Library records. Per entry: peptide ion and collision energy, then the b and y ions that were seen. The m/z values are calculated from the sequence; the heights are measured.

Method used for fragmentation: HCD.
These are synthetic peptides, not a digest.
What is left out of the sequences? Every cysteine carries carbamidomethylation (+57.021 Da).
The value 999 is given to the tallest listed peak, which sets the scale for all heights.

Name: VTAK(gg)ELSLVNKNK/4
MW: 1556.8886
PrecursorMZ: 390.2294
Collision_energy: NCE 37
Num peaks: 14
147.113 440 y1
201.123 699 b2
239.154 100 y6+++
261.156 909 y2
301.685 140 y5++
389.251 440 y3
422.232 70 b7++
503.294 999 y4
585.330 240 b10++
602.362 789 y5
715.446 250 y6
802.478 290 y7
915.562 130 y8
1044.605 100 y9

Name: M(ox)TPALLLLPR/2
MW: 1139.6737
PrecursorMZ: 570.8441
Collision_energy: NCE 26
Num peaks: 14
175.119 40 y1
249.090 579 b2
272.172 170 y2
385.256 160 y3
417.180 50 b4
446.803 450 y8++
498.340 430 y4
530.264 40 b5
611.424 260 y5
643.348 60 b6
724.508 110 y6
795.545 70 y7
892.598 999 y8
993.646 30 y9

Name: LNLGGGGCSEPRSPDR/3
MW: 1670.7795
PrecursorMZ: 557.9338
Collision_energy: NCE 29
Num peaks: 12
175.119 60 y1
228.134 310 b2
341.218 30 b3
364.196 40 y6++
552.249 60 y9++
580.759 40 y10++
609.270 100 y11++
637.781 380 y12++
666.292 999 y13++
722.833 639 y14++
727.385 30 y6
779.855 150 y15++

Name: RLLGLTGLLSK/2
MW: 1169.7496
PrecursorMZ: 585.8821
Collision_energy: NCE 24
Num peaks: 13
147.113 290 y1
234.145 839 y2
347.229 280 y3
412.771 170 b8++
469.313 100 b9++
512.829 190 b10++
517.334 90 y5
654.430 90 b6
711.451 160 b7
824.535 659 b8
937.619 999 b9
1014.656 100 y10
1024.651 579 b10